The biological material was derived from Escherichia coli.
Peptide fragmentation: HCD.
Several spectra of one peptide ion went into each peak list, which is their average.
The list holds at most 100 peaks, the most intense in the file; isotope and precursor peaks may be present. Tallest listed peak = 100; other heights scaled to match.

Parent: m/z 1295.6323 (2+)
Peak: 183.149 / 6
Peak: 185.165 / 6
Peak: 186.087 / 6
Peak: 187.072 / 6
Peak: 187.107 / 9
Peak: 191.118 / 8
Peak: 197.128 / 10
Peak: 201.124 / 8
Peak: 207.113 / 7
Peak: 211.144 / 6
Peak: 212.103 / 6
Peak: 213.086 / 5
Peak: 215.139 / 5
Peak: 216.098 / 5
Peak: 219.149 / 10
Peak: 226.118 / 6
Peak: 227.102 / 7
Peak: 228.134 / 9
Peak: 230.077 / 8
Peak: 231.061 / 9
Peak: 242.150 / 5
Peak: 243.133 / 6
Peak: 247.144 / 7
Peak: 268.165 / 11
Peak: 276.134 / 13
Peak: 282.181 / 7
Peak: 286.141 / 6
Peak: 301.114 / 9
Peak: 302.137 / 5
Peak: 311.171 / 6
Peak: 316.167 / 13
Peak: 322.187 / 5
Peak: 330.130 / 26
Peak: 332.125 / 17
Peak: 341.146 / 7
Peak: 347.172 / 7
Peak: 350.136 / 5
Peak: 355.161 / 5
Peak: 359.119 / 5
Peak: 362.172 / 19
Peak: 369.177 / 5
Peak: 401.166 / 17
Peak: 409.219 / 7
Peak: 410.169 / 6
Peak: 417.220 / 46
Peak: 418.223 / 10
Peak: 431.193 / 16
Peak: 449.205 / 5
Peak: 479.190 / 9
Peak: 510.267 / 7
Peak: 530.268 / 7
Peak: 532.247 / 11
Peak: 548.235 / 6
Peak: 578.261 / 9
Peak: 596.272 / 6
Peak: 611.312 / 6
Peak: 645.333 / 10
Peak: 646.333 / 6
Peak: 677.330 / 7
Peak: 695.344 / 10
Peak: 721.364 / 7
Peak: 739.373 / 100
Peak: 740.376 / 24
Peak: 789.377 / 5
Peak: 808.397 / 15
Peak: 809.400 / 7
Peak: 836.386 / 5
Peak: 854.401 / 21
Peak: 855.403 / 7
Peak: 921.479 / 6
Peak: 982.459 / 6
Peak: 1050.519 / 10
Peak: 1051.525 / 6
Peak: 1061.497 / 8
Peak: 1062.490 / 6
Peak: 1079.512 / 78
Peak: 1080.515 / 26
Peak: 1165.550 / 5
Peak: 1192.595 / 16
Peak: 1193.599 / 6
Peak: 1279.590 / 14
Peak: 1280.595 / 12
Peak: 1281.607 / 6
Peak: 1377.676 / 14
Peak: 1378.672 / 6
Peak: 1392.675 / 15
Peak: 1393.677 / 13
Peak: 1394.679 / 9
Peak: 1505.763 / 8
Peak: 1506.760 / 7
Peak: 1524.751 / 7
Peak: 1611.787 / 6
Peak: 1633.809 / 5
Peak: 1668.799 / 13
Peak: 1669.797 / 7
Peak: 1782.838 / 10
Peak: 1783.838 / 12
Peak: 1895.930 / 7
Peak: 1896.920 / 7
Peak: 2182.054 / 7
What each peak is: 739.373 y7; 1079.512 y11; 1080.515 y11+i; 740.376 y7+i; 854.401 y8; 362.172 b3; 332.125 int(DFS-H2O); 1192.595 y12; 1377.676 y14; 1668.799 y17; 1783.838 y18+i; 268.165 int(LPG); 1782.838 y18; 695.344 b6; 219.149 a2; 187.107 int(SV); 301.114 int(GAN[Deamidated]G); 578.261 b5-H2O; 228.134 int(LN); 1061.497 y11-H2O; 1896.920 y19+i; 341.146 int(PGAN[Deamidated]); 1524.751 y15; 510.267 y4; 2182.054 b22; 1669.797 y17+i; 1895.930 y19; 247.144 b2; 721.364 y7-H2O; 677.330 b6-H2O; 855.403 y8+i; 409.219 y3; 183.149 int(LP-CO); 226.118 int(PGA); 186.087 int(GQ); 1378.672 y14+i; 982.459 y10; 611.312 y5; 187.072 int(AN[Deamidated]); 1611.787 y16; 211.144 int(LP); 596.272 b5; 1193.599 y12+i; 410.169 int(FDF); 1062.490 y11-H2O+i; 322.187 y2; 242.150 int(QL); 350.136 int(DFS); 449.205 int(DFSV); 836.386 y8-H2O
Plausible peptides:
  VFDFSVLNGSFGQLPGAN[Deamidated]GATTSFR | 98%
Chemical formula: C117H172N30O37
Theoretical neutral mass: 2589.2500 Da
Intensity explained: 56%
Residues the ladder does not order: V1-F2, F4-S5, G12-Q13, G16-A17, G19-A20, F24-R25